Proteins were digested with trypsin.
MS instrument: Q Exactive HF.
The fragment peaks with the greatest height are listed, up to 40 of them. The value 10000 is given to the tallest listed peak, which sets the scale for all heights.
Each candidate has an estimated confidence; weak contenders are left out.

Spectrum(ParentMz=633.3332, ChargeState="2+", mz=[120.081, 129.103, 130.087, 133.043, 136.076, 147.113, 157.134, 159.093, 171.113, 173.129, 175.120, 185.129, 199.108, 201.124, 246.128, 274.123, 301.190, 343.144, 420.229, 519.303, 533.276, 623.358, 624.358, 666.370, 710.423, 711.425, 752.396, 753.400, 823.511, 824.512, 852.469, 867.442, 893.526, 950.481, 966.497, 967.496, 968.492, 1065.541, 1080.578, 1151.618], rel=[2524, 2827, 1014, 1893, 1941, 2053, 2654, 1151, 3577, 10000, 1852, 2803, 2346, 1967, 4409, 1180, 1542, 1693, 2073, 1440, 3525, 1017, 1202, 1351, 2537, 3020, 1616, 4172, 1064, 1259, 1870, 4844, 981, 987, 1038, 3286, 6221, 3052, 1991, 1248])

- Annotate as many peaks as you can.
  147.11 = y1 | 420.23 = y4 | 519.30 = y5 | 666.37 = y6 | 753.40 = y7 | 867.44 = y8 | 968.49 = y9 | 1065.54 = y10 | 533.28 = y10++ | 201.12 = b2 | 129.10 = y1-H2O | 130.09 = y1-NH3 | 950.48 = y9-H2O | 173.13 = a2 | 171.11 = int(PT-CO) | 199.11 = int(PT) | 274.12 = int(GCL) | 120.08 = immonium F

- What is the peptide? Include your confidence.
  SLPTNSFVGCLK - high